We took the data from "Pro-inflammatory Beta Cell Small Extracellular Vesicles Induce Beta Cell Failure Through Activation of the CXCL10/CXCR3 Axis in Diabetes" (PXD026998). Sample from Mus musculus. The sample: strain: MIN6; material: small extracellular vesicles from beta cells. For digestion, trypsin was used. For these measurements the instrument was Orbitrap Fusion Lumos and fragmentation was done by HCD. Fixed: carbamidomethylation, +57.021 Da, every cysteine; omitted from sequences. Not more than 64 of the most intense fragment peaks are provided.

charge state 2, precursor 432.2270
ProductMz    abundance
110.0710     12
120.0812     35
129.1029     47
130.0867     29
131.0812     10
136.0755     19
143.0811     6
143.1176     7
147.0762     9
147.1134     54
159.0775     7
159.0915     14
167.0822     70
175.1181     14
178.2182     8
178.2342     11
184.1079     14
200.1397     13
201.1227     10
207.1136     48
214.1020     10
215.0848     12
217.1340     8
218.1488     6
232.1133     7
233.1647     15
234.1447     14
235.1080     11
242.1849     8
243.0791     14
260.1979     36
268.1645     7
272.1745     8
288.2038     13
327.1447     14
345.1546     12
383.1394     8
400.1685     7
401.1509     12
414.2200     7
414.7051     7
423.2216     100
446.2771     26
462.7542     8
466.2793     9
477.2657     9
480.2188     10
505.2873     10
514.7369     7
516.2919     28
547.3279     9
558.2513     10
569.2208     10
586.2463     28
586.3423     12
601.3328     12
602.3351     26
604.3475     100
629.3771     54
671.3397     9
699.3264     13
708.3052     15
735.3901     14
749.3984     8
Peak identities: 129.10 -> y1-H2O; 130.09 -> y1-NH3; 147.11 -> y1; 159.09 -> Imm-W; 232.11 -> a2; 242.18 -> y2-H2O; 243.08 -> b2-NH3; 260.20 -> y2; 327.14 -> int(GTW-H2O); 345.15 -> int(GTW); 400.17 -> b4-H2O; 401.15 -> b4-NH3; 423.22 -> precursor-H2O^2; 446.28 -> y3; 547.33 -> y4; 586.25 -> b5-H2O; 586.34 -> y5-H2O; 604.35 -> y5; 699.33 -> b6-H2O; 735.39 -> y6
Proposed peptide: QMGTWLK (prob. 99%)
Mods: none; Formula: C39H62N10O10S; Precursor error: +2.7 ppm; Cleavages seen: 6 of 6; Protein match: Plasma alpha-L-fucosidase (Fuca2, Q99KR8); Location: 349-355; Protein's organism: Mus musculus; Measured neutral mass: 862.439 Da; Residues whose order the peaks leave open: none